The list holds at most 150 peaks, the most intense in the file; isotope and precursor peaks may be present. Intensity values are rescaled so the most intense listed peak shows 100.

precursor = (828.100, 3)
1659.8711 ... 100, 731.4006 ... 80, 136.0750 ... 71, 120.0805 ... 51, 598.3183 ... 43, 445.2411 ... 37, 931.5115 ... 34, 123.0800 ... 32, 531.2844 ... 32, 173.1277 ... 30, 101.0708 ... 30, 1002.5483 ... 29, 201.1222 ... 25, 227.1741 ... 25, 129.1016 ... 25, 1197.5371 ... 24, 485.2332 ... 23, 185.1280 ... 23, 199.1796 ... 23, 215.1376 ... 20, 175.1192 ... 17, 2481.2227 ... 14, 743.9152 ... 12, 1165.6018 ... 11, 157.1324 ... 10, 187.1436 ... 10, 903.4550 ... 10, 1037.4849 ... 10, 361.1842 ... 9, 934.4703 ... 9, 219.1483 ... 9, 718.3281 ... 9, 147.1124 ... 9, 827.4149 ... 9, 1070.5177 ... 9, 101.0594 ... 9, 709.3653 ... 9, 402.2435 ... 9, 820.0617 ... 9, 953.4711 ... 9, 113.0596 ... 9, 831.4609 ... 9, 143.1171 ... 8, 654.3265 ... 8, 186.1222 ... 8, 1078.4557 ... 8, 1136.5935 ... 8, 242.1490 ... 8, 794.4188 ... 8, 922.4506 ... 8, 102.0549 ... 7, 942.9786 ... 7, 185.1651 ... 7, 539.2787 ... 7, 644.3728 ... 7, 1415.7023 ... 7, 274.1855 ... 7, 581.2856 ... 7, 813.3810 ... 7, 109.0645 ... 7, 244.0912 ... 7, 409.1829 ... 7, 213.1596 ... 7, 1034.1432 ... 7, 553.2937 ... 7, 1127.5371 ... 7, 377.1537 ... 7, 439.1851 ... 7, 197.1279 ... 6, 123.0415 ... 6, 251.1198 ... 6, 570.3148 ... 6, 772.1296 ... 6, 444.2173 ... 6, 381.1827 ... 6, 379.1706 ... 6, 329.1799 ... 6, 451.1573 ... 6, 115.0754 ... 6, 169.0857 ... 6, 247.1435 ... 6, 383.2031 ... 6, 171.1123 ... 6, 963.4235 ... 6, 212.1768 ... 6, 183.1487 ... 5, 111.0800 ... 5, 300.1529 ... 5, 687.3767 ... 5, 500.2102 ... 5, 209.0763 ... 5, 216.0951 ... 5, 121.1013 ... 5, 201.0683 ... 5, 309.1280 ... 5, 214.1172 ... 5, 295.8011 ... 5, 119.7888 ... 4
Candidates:
1) ALDQGIPITSASYYATVSLEQVR, firm
Theoretical neutral mass: 2481.2751 Da
Matched intensity: 36%
Bonds covered: 14 of 22
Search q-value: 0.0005
Observed mass: 2481.278 Da
Labelled peaks:
175.1192,y1 +R
274.1855,y2 +V
402.2435,y3 +Q
531.2844,y4 +E
644.3728,y5 +L
731.4006,y6 +S
931.5115,y8 +TV
1002.5483,y9 +A
1165.6018,y10 +Y
1415.7023,y12 +SY
942.9786,y17^2
185.1280,b2 +AL
300.1529,b3 +D
485.2332,b5 +QG
598.3183,b6 +I
934.4703,y17-NH3^2
581.2856,b6-NH3
1136.5935,b12-H2O
157.1324,a2
101.0708,imm(Q)
102.0549,imm(E)
136.0750,imm(Y)

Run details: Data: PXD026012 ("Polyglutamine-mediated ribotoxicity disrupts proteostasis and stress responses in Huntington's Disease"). Species in the dataset: Homo sapiens and Mus musculus. The study asks how polyglutamine-expanded huntingtin disrupts translation, leading to ribosome pausing, collisions and eIF5A depletion in Huntington's disease models. Proteomics was done on isolated polysomes, including RNase-digested polysomes, and on detergent-resistant aggregate fractions from HD mouse brain and cultured cells. Polysome or detergent-resistant aggregate proteins precipitated with methanol-chloroform, reduced, alkylated and trypsin digested in urea. Peptides were separated by nanoLC on a C18 EASY-Spray column and analysed by data-dependent MS/MS on a Q Exactive Plus or Orbitrap Elite. Recorded for this sample: method: HCD, Orbitrap MS/MS peak list (MaxQuant). Digestion was done with trypsin. Processing: isotope clusters collapsed and converted to charge 1; other peaks left as measured.